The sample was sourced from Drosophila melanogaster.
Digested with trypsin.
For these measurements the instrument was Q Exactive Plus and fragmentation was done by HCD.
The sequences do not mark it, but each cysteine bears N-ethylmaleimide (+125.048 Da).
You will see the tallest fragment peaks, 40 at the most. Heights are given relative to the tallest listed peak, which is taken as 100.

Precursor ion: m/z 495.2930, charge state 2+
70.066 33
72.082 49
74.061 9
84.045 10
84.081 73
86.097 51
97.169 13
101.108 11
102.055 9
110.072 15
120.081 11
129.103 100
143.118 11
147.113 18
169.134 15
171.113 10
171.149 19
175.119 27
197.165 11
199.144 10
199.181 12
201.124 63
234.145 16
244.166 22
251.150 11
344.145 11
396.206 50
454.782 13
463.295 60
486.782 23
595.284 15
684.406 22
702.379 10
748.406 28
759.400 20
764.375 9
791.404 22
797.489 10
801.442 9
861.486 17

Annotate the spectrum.
175.12: y1; 748.41: y6; 861.49: y7; 702.38: b6; 684.41: y6-CH4SO; 797.49: y7-CH4SO; 101.11: a1; 463.30: precursor-CH4SO++; 486.78: precursor-NH3++; 84.05: E-H2O immonium; 84.08: K-NH3 immonium; 86.10: L/I immonium; 102.06: E immonium

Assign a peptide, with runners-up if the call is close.
KIEM[+15.9949]ALLR
Confidence in the match: firm

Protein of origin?
Patronin (Patronin, A1ZAU8), residues 626 to 633; number of other genes with the same peptide: 1.

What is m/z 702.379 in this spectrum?
m/z 702.379 is due to b6, that is, the first 6 residues (KIEMAL), charge 1+.